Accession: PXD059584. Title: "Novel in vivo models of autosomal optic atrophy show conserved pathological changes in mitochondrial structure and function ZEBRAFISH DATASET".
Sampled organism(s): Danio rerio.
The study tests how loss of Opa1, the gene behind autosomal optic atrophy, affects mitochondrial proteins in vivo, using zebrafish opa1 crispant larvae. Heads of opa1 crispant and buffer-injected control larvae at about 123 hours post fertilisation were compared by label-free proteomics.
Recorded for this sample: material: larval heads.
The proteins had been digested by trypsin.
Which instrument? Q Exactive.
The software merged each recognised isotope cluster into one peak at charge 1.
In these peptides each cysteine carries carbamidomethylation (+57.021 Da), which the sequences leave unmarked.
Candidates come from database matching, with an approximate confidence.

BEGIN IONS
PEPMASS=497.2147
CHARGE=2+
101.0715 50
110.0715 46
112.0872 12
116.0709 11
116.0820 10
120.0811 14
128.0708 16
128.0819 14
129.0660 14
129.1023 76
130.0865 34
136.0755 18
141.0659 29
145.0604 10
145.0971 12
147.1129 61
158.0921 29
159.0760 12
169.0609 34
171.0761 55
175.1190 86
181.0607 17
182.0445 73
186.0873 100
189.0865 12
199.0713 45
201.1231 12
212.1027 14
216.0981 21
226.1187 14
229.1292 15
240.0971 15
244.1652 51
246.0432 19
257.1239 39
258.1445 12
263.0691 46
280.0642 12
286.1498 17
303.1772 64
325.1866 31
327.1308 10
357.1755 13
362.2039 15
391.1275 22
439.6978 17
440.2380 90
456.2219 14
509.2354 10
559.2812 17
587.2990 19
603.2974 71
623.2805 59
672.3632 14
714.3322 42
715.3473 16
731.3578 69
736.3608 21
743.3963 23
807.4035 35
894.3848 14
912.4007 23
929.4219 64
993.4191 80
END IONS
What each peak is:
y1 +R: 175.1190
y2 +Q: 303.1772
y4 +FH(+15.99): 603.2974
y5 +Q: 731.3578
y6²⁺ +M(+15.99): 439.6978
b2 +DM(+15.99): 263.0691
b3 +Q: 391.1275
y1-NH3: 158.0921
y2-NH3: 286.1498
y5-NH3: 714.3322
b2-CH4SO: 199.0713
b3-CH4SO: 327.1308
p: 993.4191
Imm-Q: 101.0715
Imm-H: 110.0715
Imm-R-NH3: 112.0872
Imm-F: 120.0811
Best hit: DM(+15.99)QFH(+15.99)QR
Confidence: 65%
Precursor neutral mass: 992.415 Da